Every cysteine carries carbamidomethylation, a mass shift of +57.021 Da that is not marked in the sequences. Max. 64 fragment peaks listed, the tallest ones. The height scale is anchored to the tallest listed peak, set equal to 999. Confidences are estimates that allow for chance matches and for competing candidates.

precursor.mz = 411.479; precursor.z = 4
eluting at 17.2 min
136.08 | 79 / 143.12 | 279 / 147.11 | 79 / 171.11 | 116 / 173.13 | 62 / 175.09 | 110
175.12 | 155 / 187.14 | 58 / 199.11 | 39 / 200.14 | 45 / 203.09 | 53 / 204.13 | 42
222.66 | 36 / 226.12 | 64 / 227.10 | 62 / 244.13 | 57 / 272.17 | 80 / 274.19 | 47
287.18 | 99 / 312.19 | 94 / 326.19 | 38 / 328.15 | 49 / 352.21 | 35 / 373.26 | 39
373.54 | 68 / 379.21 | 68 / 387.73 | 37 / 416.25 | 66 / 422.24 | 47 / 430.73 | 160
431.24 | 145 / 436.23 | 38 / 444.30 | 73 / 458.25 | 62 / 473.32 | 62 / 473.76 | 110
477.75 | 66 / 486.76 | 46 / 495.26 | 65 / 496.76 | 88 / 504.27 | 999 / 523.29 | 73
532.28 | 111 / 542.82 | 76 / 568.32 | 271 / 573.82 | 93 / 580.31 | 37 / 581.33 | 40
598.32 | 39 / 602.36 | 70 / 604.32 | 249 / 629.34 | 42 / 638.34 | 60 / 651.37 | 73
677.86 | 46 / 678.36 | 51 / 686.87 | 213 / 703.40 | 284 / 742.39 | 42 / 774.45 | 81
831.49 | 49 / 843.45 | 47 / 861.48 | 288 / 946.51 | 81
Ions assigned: 175.12 [y1 +R], 274.19 [y2 +V], 373.26 [y3 +V], 444.30 [y4 +A], 604.32 [y5 +C], 831.49 [y7 +KV], 416.25 [y7++], 946.51 [y8 +D], 473.76 [y8++], 573.82 [y10++ +TV], 638.34 [y11++ +E], 686.87 [y12++ +P], 458.25 [y12+++], 598.32 [b6], 629.34 [y11-H2O++], 677.86 [y12-H2O++], 580.31 [b6-H2O], 328.15 [internal PET], 678.36 [y12-H2O++ isotope]
Call: AAKPETVDKVCAVVR
Estimated probability: 0.99
PTMs: only the fixed ones; Molecular formula: C70H123N21O22S; Calculated mass: 1641.8872 Da; Bonds covered: 11 of 14; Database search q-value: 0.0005; Measured neutral mass: 1641.887 Da; Cleavage: one end was not made by the enzyme

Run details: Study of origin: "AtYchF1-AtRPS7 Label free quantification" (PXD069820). Sample from Arabidopsis thaliana. Sample conditions: material: whole seedlings; time: 11 days old. Proteins were digested with trypsin. These are HCD spectra acquired on Orbitrap Fusion Lumos.